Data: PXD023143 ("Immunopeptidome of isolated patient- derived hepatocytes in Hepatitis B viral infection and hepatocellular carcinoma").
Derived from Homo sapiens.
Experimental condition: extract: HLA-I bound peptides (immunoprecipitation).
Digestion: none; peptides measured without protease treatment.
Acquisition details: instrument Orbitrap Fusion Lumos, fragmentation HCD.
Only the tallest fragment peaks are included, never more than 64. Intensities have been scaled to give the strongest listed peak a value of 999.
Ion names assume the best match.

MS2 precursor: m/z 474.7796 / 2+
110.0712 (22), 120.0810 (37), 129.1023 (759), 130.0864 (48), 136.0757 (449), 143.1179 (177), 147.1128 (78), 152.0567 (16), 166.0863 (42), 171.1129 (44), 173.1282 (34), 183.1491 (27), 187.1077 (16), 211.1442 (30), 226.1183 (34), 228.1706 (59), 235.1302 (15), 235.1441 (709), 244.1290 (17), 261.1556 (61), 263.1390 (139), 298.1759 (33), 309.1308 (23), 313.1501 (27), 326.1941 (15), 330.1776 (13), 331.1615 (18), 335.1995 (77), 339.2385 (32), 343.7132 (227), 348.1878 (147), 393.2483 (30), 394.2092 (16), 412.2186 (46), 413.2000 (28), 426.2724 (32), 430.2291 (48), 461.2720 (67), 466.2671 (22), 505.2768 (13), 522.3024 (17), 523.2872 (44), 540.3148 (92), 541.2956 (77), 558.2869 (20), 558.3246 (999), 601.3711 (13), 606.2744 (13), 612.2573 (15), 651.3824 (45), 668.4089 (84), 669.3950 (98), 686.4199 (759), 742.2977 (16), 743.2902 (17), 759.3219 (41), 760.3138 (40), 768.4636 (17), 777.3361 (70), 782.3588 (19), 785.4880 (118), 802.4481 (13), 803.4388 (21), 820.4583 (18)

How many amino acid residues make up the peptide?
Residue count: 8.

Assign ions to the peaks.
[(147.1128, "y1 +K"), (261.1556, "y2 +N"), (348.1878, "y3 +S"), (461.2720, "y4 +L"), (558.3246, "y5 +P"), (686.4199, "y6 +K"), (343.7132, "y6^2"), (785.4880, "y7 +V"), (393.2483, "y7^2"), (263.1390, "b2 +YV"), (601.3711, "b5 +KPL"), (802.4481, "b7 +SN"), (129.1023, "y1-H2O"), (130.0864, "y1-NH3"), (244.1290, "y2-NH3"), (330.1776, "y3-H2O"), (331.1615, "y3-NH3"), (540.3148, "y5-H2O"), (541.2956, "y5-NH3"), (668.4089, "y6-H2O"), (669.3950, "y6-NH3"), (335.1995, "y6-NH3^2"), (768.4636, "y7-NH3"), (235.1441, "a2"), (466.2671, "precursor-NH3^2"), (183.1491, "PL-CO internal"), (211.1442, "PL internal"), (228.1706, "VK internal"), (298.1759, "PLS internal"), (339.2385, "KPL internal"), (412.2186, "PLSN internal"), (426.2724, "KPLS internal"), (136.0757, "imm Y")]

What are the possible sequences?
YVKPLSNK
Estimated probability: 99%

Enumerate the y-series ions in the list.
y1, y2, y3, y4, y5, y6 and y7.

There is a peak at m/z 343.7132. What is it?
The ion y6^2 gives the peak at m/z 343.7132; it corresponds to the last 6 residues (KPLSNK), charge 2+.